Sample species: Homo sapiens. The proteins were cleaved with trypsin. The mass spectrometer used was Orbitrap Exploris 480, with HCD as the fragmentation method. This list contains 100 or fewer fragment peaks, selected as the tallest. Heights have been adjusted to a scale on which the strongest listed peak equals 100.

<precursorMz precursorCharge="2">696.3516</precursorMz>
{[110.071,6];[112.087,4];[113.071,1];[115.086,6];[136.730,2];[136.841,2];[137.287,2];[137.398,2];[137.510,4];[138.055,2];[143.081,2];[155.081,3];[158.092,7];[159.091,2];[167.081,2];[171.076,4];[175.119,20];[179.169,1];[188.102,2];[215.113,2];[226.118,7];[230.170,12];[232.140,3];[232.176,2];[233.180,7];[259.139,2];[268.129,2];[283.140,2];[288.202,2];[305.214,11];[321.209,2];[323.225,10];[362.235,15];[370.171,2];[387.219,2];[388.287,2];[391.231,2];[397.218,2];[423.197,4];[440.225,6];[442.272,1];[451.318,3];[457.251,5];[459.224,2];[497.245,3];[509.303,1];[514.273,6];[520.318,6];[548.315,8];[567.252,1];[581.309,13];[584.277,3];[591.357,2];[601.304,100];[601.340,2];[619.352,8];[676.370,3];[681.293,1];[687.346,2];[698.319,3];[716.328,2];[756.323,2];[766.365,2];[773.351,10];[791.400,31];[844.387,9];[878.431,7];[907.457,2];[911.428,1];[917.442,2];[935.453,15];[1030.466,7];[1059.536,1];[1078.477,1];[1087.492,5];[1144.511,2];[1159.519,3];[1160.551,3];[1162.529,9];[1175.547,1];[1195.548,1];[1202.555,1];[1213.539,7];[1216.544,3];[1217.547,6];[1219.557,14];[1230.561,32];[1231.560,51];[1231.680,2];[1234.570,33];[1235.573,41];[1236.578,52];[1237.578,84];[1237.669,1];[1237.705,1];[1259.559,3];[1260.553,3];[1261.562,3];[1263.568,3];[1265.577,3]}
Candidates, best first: {"[TMTpro]-GWAGDSGPQGR": "99%"}
PTMs: a TMTpro tag on the N-terminus
Elemental formula: C53[13C]7H91N17[15N]2O19
Monoisotopic mass: 1390.6914 Da
Error: -2.0 ppm
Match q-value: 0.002
Protein's organism: Homo sapiens
Order not shown by the fragments: P8-Q9
Peak identities:
112.087 immonium R-NH3
158.092 y1-NH3
159.091 immonium W
175.119 y1
215.113 y2-NH3
232.140 y2
283.140 int(GPQ)
305.214 intact tag
362.235 b1
370.171 int(SGPQ)
440.225 y4-NH3
457.251 y4
497.245 y5-NH3
514.273 y5
520.318 a2
548.315 b2
584.277 y6-NH3
591.357 a3
601.304 y6
601.340 b3-H2O
619.352 b3
676.370 b4
687.346 parent-H2O++
698.319 y7-H2O
716.328 y7
756.323 y8-NH3
773.351 y8
791.400 b5
844.387 y9
878.431 b6
907.457 a7
917.442 b7-H2O
935.453 b7
1030.466 y10